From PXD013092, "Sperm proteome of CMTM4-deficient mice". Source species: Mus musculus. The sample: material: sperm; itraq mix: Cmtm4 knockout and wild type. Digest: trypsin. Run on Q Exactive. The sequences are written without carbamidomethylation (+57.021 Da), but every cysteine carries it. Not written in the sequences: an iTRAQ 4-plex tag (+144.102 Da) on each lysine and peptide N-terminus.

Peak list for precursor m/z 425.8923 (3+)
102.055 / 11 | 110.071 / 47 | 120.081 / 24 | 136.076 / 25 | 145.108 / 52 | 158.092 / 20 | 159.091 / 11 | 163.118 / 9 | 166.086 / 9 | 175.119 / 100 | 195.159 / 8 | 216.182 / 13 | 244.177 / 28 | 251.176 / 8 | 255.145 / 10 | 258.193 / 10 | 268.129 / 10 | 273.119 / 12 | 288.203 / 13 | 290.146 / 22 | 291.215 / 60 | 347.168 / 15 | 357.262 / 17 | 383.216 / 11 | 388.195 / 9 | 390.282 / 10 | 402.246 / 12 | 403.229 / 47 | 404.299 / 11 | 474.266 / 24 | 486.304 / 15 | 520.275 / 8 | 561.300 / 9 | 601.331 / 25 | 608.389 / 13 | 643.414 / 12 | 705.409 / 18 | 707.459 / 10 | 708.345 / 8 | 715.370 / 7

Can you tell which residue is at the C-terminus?
Arginine, R.

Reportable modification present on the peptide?
No, there is none to report.

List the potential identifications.
1) VLEDNSALDR 99%

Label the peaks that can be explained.
y1	175.119
y2	290.146
y3	403.229
y4	474.266
y5	561.300
b1	244.177
b2	357.262
b3	486.304
b4	601.331
b5	715.370
y1-NH3	158.092
y2-NH3	273.119
a1	216.182
imm. E	102.055
whole tag	145.108

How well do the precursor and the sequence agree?
The calculated m/z is 425.8936, so the error is -2.9 ppm.

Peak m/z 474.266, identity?
m/z 474.266 = y4; the last 4 residues (ALDR), charge 1+.

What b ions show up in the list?
b1, b2, b3, b4 and b5.